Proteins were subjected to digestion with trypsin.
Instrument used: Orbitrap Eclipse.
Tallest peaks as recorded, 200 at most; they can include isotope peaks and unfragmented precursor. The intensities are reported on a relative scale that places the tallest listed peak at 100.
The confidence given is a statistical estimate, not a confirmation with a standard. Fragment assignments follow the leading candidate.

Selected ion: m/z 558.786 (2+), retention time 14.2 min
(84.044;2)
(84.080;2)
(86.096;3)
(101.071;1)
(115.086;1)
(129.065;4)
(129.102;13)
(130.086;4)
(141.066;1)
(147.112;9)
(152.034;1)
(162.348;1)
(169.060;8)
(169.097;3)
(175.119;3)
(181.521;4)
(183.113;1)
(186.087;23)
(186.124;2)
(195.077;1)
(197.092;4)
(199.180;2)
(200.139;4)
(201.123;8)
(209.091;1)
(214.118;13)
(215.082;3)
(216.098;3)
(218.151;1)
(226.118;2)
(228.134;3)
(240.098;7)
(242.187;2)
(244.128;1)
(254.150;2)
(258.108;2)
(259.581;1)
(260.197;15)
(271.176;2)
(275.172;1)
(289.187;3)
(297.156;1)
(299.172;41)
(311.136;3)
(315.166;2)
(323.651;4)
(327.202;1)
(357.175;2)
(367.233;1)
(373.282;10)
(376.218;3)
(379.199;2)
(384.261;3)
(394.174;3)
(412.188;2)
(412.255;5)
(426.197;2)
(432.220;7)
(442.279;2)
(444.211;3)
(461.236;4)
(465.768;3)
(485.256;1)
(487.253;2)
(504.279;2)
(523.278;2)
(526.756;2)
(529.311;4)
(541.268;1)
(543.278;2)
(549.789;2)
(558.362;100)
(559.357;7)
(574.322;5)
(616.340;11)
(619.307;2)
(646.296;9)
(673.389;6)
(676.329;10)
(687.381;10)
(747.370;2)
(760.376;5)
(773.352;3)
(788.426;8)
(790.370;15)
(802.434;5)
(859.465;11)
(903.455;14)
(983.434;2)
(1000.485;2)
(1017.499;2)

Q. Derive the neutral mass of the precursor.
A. Evaluating 2 × (m/z − 1.00728) gives 1115.557 Da.

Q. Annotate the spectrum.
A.
147.112 → y_1+
275.172 → y_2+
376.218 → y_3+
504.279 → y_4+
619.307 → y_5+
676.329 → y_6+
790.370 → y_7+
903.455 → y_8+
1017.499 → y_9+
214.118 → b_2+
327.202 → b_3+
129.102 → y_1-H2O+
130.086 → y_1-NH3+
487.253 → y_4-NH3+
773.352 → y_7-NH3+
197.092 → b_2-NH3+
186.124 → a_2+
84.044 → imm Q-NH3
84.080 → imm K-NH3
86.096 → imm L/I
101.071 → imm Q

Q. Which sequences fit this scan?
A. VNLNGDQTQK (0.99)

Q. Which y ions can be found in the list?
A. y1, y2, y3, y4, y5, y6, y7, y8 and y9.